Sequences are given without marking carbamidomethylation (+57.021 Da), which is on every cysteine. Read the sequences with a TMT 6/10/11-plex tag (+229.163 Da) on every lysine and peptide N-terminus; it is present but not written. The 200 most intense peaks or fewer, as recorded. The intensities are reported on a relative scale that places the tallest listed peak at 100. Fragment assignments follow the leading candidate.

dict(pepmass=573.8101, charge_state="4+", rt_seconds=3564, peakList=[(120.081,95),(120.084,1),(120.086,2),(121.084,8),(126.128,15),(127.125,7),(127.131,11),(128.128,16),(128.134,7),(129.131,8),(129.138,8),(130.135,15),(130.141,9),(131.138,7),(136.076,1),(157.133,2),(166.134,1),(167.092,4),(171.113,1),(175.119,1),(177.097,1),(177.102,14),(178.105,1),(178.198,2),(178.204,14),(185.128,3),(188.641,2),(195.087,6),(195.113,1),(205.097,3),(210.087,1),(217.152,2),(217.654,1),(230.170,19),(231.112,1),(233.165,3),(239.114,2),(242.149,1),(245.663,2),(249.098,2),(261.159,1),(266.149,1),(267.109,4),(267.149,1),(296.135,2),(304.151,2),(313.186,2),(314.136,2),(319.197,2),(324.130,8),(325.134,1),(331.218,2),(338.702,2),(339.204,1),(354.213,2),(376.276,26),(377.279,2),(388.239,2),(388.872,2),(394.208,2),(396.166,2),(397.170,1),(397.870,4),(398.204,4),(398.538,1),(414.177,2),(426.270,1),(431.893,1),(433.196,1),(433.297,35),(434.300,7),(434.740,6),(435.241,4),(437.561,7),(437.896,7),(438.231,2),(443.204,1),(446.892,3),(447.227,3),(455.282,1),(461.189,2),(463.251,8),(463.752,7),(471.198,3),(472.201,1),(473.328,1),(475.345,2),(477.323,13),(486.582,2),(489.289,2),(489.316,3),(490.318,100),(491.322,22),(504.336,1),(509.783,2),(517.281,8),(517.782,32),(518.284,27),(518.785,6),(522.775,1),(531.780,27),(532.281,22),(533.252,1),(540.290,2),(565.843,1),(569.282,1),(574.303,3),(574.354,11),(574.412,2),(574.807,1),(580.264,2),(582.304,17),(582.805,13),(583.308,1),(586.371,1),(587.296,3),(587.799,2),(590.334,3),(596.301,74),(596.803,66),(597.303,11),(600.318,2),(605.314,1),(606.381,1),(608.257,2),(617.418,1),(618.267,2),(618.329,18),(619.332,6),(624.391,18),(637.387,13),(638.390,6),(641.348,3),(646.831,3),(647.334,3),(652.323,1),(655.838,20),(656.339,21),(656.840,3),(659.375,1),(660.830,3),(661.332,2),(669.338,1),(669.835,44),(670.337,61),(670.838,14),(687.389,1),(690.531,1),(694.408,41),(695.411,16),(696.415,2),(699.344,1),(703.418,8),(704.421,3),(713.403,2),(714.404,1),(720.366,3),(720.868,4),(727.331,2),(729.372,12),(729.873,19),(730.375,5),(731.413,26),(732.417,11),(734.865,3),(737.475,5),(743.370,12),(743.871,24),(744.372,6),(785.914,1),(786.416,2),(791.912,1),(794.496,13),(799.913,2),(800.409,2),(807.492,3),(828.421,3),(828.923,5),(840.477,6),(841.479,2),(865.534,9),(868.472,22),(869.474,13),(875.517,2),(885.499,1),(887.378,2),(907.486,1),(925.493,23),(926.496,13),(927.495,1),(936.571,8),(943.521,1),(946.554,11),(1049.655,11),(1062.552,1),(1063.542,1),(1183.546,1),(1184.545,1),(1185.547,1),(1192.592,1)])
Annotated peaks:
imm F 120.081
imm F+i 121.084
tag reporter 126.128
tag reporter 127.125
tag reporter 127.131
tag reporter 128.128
tag reporter 128.134
tag reporter 129.131
tag reporter 129.138
tag reporter 130.135
tag reporter 130.141
tag reporter 131.138
internal HG-CO 167.092
internal IG 171.113
internal GF-CO 177.102
internal GF-CO+i 178.105
y1^2 188.641
internal HG 195.087
internal GF 205.097
y2^2 217.152
y2^2+i 217.654
whole tag 230.170
internal FI-CO 233.165
internal HE-CO 239.114
y3^2 245.663
internal HE-H2O 249.098
internal FI 261.159
internal HE 267.109
y4^2 319.197
internal GHE 324.130
internal GHE+i 325.134
b1 331.218
y1 376.276
y1+i 377.279
b2 388.239
internal HEF-H2O 396.166
internal HEF-H2O+i 397.170
b9^3 397.870
b9^3+i 398.204
b9^3+2i 398.538
internal HEF 414.177
y2 433.297
y2+i 434.300
b6^2 434.740
b6^2+i 435.241
b10^3 446.892
b10^3+i 447.227
internal HGHE 461.189
b7^2 463.251
b7^2+i 463.752
internal GHEF 471.198
internal GHEF+i 472.201
a3 489.289
y3 490.318
y3+i 491.322
b3 517.281
b8-H2O^2 522.775
b8^2 531.780
b8^2+i 532.281
b9-H2O^2 587.296
b9-H2O^2+i 587.799
a4 590.334
b9^2 596.301
b9^2+i 596.803
b9^2+2i 597.303
b4-H2O 600.318
b4 618.329
b4+i 619.332
y4 637.387
y4+i 638.390
b10-H2O^2 660.830
b10-H2O^2+i 661.332
b10^2 669.835
b10^2+i 670.337
b10^2+2i 670.838
y5 694.408
y5+i 695.411
y5+2i 696.415
a5 703.418
a5+i 704.421
b5-H2O 713.403
b5-H2O+i 714.404
b5 731.413
b5+i 732.417
b11^2 743.370
b12^2 799.913
b12^2+i 800.409
y6 807.492
b13^2 828.421
b13^2+i 828.923
a6 840.477
a6+i 841.479
b6 868.472
b6+i 869.474
b7-H2O 907.486
b7 925.493
b7+i 926.496
b7+2i 927.495
b8 1062.552
Suggested sequence: TGETIHGHEFFIGFGGK
Probability: 99%
Runners-up: n/a
Mods: only the fixed ones; Monoisotopic mass: 2291.2104 Da; Precursor mass error: +0.4 ppm; Matched intensity: 72%; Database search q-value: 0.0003; Neutral mass: 2291.211 Da; Residues the ladder does not order: none

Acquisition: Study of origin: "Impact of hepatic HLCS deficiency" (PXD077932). The specimen is from Mus musculus. Recorded for this sample: run type: fraction series; material: liver; genotype: Hlcs floxed; time: 24 h fasted; tmt mix: eGFP-injected control and iCre-injected Hlcs liver knockout; fraction: 9. The digesting enzyme was trypsin. Spectra were acquired by HCD fragmentation; the instrument was Orbitrap Fusion Lumos.